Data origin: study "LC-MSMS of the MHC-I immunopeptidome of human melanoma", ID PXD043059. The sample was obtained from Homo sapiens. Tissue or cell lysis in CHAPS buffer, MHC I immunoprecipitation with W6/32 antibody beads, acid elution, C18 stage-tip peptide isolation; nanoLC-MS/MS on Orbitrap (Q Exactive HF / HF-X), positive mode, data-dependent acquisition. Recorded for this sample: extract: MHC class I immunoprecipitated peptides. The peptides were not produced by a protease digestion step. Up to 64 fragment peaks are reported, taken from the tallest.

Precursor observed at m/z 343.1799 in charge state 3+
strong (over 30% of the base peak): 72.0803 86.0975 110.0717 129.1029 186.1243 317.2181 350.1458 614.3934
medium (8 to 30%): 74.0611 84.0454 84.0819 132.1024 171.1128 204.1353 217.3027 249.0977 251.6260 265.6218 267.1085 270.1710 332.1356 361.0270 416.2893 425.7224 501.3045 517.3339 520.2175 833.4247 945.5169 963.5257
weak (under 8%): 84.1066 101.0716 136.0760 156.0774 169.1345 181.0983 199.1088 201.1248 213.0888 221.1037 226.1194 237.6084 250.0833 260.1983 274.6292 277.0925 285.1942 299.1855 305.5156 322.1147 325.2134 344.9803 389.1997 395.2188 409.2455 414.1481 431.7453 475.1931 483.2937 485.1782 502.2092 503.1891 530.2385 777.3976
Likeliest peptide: M(ox)EHPTVGKI
Posterior probability: 99%
Modifications: oxidation on M1; Theoretical neutral mass: 1026.5168 Da; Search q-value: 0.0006; Protein: Succinyl-CoA:glutarate CoA-transferase (SUGCT, Q9HAC7); Location: 373-381; Neutral mass: 1026.518 Da
Assigned peaks: imm(V) (72.0803); imm(T) (74.0611); imm(E-18) (84.0454); imm(K-17) (84.0819); imm(L/I) (86.0975); imm(H) (110.0717); y1 (132.1024); b2-64 (213.0888); y2 (260.1983); internal-VGK (285.1942); y6-17(2+) (299.1855); y3 (317.2181); b3-64 (350.1458); b3 (414.1481); y4 (416.2893); y8-18(2+) (431.7453); internal-PTVGK (483.2937); y5 (517.3339); y6 (614.3934)